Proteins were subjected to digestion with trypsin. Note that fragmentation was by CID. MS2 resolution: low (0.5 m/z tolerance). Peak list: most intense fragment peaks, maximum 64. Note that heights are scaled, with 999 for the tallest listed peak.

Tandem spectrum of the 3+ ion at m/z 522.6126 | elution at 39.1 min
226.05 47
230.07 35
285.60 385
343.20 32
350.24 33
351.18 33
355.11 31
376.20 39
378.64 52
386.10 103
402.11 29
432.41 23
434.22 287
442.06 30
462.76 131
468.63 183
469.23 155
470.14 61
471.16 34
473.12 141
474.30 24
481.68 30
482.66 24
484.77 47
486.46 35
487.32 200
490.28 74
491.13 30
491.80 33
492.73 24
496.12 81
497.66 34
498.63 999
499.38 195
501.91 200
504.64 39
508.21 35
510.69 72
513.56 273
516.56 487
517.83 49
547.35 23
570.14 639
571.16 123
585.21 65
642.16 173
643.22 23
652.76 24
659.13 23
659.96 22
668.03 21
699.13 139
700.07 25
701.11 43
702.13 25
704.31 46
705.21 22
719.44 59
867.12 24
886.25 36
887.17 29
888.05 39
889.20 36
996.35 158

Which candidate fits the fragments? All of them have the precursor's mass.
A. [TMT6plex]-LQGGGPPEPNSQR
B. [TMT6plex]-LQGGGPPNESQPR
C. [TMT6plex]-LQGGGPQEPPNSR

C.

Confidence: 99%
Assignments: 498.63 = b8^2+, 570.14 = y5, 516.56 = precursor-18^3+, 285.60 = y5^2+, 434.22 = b7^2+, 642.16 = b5, 996.35 = b8, 473.12 = y4, 699.13 = y6, 462.76 = y8^2+, 571.16 = y5 isotope, 585.21 = b4, 343.20 = b1, 700.07 = y6 isotope, 474.30 = y4 isotope, 652.76 = b11^2+, 643.22 = b5 isotope